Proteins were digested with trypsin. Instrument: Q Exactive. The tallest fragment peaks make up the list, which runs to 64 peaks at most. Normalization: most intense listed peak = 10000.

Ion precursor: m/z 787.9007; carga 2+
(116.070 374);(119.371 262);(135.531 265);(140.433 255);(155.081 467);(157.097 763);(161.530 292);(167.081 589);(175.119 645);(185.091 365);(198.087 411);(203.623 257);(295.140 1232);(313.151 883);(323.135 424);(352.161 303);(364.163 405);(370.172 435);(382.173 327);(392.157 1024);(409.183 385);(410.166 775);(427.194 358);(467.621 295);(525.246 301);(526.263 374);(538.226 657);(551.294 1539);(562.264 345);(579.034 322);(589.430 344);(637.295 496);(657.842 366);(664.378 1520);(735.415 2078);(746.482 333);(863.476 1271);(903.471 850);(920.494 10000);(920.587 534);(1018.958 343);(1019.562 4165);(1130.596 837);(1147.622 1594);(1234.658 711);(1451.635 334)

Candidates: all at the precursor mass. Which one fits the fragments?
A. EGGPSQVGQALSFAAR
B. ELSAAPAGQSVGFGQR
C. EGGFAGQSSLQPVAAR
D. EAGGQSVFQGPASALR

Option A.

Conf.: 0.99
Fragment assignments: int GP 155.081, int VG 157.097, int PS-H2O 167.081, y1 175.119, int PS 185.091, int PSQ-H2O 295.140, int PSQ 313.151, b4-H2O 323.135, int GPSQ 370.172, b5-H2O 410.166, b6-H2O 538.226, y5 551.294, b7-H2O 637.295, y13-NH3++ 657.842, y6 664.378, y7 735.415, y8 863.476, y9-NH3 903.471, y9 920.494, y10 1019.562, y11-NH3 1130.596, y11 1147.622, y12 1234.658